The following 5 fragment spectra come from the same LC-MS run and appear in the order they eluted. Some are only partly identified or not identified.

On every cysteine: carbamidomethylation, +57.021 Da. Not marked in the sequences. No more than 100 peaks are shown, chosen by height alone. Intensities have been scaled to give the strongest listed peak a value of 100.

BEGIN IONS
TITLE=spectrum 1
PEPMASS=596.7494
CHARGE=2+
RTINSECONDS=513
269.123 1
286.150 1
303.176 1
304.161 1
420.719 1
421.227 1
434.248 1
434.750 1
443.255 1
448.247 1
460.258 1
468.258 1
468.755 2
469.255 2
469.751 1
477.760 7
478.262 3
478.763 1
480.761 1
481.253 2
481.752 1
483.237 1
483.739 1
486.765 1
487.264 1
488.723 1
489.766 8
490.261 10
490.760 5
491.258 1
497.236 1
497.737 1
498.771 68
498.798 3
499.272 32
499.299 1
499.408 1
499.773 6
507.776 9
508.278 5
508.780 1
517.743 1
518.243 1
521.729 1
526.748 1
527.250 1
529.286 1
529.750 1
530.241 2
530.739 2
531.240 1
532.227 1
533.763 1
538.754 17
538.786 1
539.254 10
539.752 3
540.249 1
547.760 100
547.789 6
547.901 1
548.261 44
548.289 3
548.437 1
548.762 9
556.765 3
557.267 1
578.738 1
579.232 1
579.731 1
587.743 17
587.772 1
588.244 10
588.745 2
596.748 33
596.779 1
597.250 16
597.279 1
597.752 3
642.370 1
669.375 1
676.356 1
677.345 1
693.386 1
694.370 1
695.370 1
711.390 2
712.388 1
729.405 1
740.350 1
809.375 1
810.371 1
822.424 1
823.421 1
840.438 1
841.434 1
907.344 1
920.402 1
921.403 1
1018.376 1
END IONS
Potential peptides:
1. ERS[Phospho]LS[Phospho]RER	90%
PTMs: phosphorylation on S3 and phosphorylation on S5
Monoisotopic mass: 1191.4799 Da
Intensity explained: 50%
Bond coverage: 6 of 7
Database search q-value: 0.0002
Neutral mass: 1191.484 Da
Stretches of unproven order: L4-S5
What each peak is: 269.123 b2-NH3, 286.150 b2, 304.161 y2, 460.258 y3, 468.258 b4-H3PO4, 483.237 y7-H3PO4 2+, 483.739 y7-H3PO4 2+ M+1, 529.286 y4-H3PO4, 532.227 y7 2+, 547.760 precursor-H3PO4 2+, 548.261 precursor-H3PO4 2+ M+1, 548.762 precursor-H3PO4 2+ M+2, 587.743 precursor-H2O 2+, 588.244 precursor-H2O 2+ M+1, 588.745 precursor-H2O 2+ M+2, 596.748 precursor 2+, 597.250 precursor 2+ M+1, 597.752 precursor 2+ M+2, 642.370 y5-H3PO4, 740.350 y5, 809.375 y6-H3PO4, 810.371 y6-H3PO4 M+1, 907.344 y6, 920.402 b7-H3PO4, 921.403 b7-H3PO4 M+1, 1018.376 b7

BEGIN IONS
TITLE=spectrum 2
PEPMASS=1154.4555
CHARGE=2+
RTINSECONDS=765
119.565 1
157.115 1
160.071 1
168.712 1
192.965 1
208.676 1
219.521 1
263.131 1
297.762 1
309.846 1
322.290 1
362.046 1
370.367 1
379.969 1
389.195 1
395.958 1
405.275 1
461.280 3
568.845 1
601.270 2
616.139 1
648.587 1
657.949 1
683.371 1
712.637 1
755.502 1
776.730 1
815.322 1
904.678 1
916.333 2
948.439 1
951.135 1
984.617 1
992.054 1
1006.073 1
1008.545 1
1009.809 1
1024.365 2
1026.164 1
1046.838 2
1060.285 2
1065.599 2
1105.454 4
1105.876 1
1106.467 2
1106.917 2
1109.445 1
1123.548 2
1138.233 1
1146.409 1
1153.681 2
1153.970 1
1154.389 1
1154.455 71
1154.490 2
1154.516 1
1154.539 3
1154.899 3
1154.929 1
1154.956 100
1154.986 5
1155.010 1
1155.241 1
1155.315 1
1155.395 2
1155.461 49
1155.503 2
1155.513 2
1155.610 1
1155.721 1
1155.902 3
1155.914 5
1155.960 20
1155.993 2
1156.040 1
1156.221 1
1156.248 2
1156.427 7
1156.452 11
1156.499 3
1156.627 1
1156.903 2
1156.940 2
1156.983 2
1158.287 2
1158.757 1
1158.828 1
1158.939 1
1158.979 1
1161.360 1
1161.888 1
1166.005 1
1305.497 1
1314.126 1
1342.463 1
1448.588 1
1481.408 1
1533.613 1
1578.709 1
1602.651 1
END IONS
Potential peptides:
1. T[Phospho]GVTSTSDSEEEGDDQEGEKK	50%
Neutral mass: 2306.896 Da
What each peak is: 461.280 y4, 916.333 b9, 948.439 y8, 1105.454 precursor-H3PO4 2+, 1154.455 precursor 2+, 1342.463 b13-H2O

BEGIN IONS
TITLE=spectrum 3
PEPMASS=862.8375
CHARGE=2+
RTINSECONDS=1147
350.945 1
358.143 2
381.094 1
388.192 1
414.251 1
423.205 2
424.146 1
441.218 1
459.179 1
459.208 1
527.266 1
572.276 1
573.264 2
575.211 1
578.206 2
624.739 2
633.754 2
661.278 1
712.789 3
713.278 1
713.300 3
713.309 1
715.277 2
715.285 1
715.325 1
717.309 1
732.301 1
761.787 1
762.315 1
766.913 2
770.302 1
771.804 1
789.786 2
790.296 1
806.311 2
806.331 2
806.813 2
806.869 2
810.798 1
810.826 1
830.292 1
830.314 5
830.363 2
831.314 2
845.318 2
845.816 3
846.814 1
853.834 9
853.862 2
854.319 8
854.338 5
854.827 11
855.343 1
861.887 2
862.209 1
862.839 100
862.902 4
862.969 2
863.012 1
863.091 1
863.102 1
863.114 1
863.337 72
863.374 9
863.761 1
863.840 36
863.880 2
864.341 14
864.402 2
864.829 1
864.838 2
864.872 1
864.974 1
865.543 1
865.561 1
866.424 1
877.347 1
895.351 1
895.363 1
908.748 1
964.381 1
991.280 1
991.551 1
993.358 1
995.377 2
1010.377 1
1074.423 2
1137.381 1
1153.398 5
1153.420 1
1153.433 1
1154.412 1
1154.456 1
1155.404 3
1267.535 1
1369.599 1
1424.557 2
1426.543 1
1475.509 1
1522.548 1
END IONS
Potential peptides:
1. NADGTICYDSTHY[Phospho]K	99%
PTMs: phosphorylation on Y13
Monoisotopic mass: 1723.6549 Da
Intensity explained: 42%
Bond coverage: 9 of 13
Neutral mass: 1723.660 Da
Stretches of unproven order: N1-A2, S10-Y13
What each peak is: 358.143 b4, 459.179 b5, 572.276 b6, 624.739 y9-H2O 2+, 633.754 y9 2+, 712.789 y11 2+, 715.277 y5, 732.301 b7, 761.787 y12-NH3 2+, 770.302 y12 2+, 789.786 b13 2+, 830.314 y6, 831.314 y6 M+1, 853.834 precursor-H2O 2+, 854.319 precursor-NH3 2+, 854.338 precursor-H2O 2+ M+1, 854.827 precursor-NH3 2+ M+1, 862.839 precursor 2+, 877.347 b8-H2O, 895.363 b8, 993.358 y7, 1010.377 b9, 1153.398 y8, 1424.557 y11, 1522.548 y12-NH3

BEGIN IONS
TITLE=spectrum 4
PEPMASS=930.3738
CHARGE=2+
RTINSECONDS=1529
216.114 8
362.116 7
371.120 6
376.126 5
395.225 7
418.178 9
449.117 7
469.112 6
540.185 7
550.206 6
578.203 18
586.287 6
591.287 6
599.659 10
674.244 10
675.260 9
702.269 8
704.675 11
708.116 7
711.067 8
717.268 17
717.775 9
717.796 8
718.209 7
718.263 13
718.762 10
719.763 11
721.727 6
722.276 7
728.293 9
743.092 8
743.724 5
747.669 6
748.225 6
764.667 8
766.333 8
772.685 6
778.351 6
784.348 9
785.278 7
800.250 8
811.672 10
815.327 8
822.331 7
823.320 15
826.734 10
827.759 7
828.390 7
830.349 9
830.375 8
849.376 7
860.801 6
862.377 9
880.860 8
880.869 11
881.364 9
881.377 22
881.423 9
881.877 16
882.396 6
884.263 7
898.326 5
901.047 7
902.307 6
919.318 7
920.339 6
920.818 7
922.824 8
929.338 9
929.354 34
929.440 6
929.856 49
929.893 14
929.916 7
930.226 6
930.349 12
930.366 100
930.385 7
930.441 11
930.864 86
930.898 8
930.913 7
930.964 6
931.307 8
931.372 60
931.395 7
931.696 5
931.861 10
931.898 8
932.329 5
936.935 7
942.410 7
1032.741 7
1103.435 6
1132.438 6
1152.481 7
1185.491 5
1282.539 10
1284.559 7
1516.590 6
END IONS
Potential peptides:
1. SQMACPDENVSS[Phospho]GELR	60%
2. SQMACPDENVS[Phospho]SGELR	30%
Neutral mass: 1858.733 Da
What each peak is under the best match: 418.178 b4, 550.206 a5, 578.203 b5, 675.260 b6, 728.293 y6, 881.377 precursor-H3PO4 2+, 881.877 precursor-H3PO4 2+ M+1, 902.307 b8-NH3, 919.318 b8, 930.366 precursor 2+, 930.864 precursor 2+ M+1, 1132.438 b10, 1185.491 y10, 1282.539 y11

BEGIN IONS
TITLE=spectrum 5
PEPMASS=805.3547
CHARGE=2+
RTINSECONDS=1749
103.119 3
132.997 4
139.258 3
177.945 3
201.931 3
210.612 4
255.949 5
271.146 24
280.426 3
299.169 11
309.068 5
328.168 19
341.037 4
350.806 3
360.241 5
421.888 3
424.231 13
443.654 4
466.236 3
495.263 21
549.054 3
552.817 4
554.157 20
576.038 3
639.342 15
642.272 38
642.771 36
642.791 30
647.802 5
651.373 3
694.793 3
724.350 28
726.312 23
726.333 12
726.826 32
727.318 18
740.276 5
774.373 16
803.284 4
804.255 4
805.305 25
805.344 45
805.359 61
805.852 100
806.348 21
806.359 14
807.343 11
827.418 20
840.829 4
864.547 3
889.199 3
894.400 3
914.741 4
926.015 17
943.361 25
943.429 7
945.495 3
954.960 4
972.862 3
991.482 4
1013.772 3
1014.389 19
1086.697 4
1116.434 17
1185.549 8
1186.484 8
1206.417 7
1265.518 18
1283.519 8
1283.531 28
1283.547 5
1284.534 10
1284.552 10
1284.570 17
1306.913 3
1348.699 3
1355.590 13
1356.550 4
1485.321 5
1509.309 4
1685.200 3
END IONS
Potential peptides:
1. TGPAPATAGFYEY[Phospho]GK	50%
2. TGPAPATAGFY[Phospho]EYGK	50%
Neutral mass: 1608.695 Da
What each peak is under the best match: 495.263 b6, 642.272 y11 2+, 642.771 y11 2+ M+1, 724.350 b9, 726.312 y13 2+, 805.344 precursor 2+, 943.361 y7, 1014.389 y8, 1186.484 y10, 1265.518 y11-H2O, 1283.531 y11, 1284.534 y11 M+1

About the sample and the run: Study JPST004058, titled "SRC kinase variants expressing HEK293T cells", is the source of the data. Sample species: Homo sapiens. Recorded for this sample: strain: HEK293T; material: cell lysate; extract: TiO2 phosphopeptide enrichment. Peptides were generated by digestion with trypsin.